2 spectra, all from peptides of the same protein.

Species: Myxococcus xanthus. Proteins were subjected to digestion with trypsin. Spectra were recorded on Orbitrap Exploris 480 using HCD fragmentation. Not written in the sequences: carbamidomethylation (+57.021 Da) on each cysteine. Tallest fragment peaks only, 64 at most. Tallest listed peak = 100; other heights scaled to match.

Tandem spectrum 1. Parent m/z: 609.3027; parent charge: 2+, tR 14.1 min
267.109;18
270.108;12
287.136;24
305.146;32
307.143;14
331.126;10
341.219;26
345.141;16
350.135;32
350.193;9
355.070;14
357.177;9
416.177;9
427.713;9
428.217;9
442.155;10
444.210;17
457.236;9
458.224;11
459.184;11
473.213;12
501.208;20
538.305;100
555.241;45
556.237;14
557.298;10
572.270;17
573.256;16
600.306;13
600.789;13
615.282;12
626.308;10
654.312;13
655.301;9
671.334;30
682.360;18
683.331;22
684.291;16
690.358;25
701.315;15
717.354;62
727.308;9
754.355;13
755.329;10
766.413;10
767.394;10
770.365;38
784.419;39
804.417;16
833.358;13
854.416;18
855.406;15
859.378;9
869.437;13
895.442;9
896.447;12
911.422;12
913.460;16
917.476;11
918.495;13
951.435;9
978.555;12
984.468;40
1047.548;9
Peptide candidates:
* VIQTDNLEASQ	very strong
Annotated peaks: 784.419: b7; 305.146: y3; 671.334: b6; 341.219: b3; 287.136: y3-H2O; 444.210: internal TDNL; 345.141: internal QTD; 913.460: b8; 654.312: b6-NH3; 600.789: p-NH3(2+); 600.306: p-H2O(2+); 896.447: b8-NH3; 458.224: internal IQTD; 459.184: internal QTDN; 766.413: b7-H2O; 767.394: b7-NH3; 557.298: b5; 331.126: internal TDN; 428.217: internal NLEA; 895.442: b8-H2O; 416.177: y4-H2O; 859.378: y8-H2O; 357.177: internal NLE

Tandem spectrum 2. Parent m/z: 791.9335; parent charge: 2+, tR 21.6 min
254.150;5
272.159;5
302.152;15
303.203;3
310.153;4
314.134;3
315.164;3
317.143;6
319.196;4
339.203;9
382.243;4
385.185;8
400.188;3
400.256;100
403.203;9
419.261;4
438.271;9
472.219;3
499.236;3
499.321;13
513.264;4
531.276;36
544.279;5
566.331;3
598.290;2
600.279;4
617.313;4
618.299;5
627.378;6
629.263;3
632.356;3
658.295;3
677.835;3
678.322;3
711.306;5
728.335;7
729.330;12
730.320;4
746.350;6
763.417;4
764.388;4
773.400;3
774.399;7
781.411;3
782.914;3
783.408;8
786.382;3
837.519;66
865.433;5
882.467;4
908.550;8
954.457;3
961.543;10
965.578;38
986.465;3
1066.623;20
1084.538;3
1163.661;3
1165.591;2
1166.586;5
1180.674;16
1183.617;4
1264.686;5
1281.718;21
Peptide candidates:
* MAVTNTGAPIQVPVGK	very strong
Annotated peaks: 400.256: y4; 837.519: y8; 965.578: y10; 1281.718: y13; 1066.623: y11; 1180.674: y12; 302.152: b3; 499.321: y5; 729.330: b8-NH3; 403.203: b4; 438.271: internal PIQV; 339.203: internal PIQ; 908.550: y9; 385.185: b4-H2O; 783.408: p-NH3(2+); 728.335: b8-H2O; 627.378: y6; 746.350: b8; 317.143: internal TNT; 1166.586: b12-NH3; 1264.686: y13-NH3; 254.150: internal PVG; 272.159: internal AVT; 618.299: b6; 1183.617: b12; 600.279: b6-H2O; 382.243: y4-H2O; 419.261: y8(2+); 658.295: b7-NH3; 782.914: p-H2O(2+); 499.236: b5-H2O; 1084.538: b11; 632.356: y13-H2O(2+); 303.203: y3; 315.164: internal VTN; 1163.661: y12-NH3; 1165.591: b12-H2O

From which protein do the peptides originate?
ATP synthase subunit beta (atpD, Q1CX36).

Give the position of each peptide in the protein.
MAVTNTGAPIQVPVGK (77-92), VIQTDNLEASQ (209-219).

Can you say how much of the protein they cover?
27 of 481 amino acid residues (6%).